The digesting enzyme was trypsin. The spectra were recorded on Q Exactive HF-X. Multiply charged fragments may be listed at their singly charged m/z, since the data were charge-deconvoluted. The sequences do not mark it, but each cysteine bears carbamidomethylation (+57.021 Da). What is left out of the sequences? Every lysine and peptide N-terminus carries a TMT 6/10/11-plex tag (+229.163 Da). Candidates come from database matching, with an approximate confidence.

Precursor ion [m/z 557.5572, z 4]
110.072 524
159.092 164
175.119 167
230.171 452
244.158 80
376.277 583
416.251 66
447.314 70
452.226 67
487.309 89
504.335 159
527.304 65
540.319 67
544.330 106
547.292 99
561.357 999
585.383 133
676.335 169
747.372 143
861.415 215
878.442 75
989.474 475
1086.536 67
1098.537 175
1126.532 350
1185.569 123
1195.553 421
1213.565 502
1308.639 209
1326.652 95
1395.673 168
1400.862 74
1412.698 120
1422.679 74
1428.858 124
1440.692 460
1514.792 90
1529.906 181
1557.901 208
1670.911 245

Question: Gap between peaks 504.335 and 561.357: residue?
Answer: Observed difference: 57.022. Matching residue: glycine (G). Residue mass: 57.021.

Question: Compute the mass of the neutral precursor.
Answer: 2226.200 Da. Working: subtract the proton mass 1.00728 from the m/z, then multiply by 4.

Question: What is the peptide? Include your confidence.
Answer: WMEANQHSLNILGQK [0.99]

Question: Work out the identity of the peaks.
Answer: 110.072: Imm-H | 159.092: Imm-W | 230.171: whole tag | 244.158: y2-NH3^2+ | 376.277: y1 | 416.251: b1 | 452.226: int HSLN | 487.309: y2-NH3 | 504.335: y2 | 544.330: y3-NH3 | 547.292: b2 | 561.357: y3 | 676.335: b3 | 747.372: b4 | 861.415: b5 | 989.474: b6 | 1098.537: a7 | 1126.532: b7 | 1185.569: a8 | 1195.553: b8-H2O | 1213.565: b8 | 1308.639: b9-H2O | 1326.652: b9 | 1412.698: a10 | 1422.679: b10-H2O | 1440.692: b10